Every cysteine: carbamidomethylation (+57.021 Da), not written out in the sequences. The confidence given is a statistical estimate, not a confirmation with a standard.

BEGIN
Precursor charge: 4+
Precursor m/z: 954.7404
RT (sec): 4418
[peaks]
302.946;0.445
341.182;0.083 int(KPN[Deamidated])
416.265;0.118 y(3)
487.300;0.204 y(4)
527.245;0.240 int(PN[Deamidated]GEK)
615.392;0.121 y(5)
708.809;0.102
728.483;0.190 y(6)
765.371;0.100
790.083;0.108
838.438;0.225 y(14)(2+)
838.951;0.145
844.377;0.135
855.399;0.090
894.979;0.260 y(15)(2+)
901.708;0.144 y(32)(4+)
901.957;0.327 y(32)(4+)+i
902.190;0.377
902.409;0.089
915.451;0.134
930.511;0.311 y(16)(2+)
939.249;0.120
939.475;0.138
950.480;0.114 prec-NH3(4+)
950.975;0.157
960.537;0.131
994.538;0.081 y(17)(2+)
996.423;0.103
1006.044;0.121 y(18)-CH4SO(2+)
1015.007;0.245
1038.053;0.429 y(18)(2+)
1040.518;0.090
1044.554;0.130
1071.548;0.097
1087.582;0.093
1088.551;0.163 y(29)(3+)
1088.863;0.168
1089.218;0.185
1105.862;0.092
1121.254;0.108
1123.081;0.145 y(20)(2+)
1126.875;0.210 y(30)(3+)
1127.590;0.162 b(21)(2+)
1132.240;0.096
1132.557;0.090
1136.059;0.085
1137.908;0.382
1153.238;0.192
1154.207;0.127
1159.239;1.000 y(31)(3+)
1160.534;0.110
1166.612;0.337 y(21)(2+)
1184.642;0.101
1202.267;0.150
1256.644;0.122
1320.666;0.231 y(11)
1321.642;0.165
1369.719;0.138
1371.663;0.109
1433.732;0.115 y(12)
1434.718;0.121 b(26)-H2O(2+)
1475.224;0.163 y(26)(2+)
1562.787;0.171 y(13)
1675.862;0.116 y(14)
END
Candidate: IVKPN[Deamidated]GEKPDEFESGISQALLELEM[Oxidation]NSDLKAQLR
Confidence in the match: 0.80
Neutral mass: 3814.932 Da

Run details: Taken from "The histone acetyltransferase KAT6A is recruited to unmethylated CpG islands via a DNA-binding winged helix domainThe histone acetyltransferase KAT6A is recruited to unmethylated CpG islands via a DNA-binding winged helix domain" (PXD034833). Sample origin: Homo sapiens. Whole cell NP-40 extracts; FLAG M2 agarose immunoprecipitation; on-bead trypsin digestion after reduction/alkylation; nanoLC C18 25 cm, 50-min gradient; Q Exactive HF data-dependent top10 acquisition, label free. Protein digestion was performed with trypsin. Fragmentation by HCD; spectra measured on Q Exactive HF.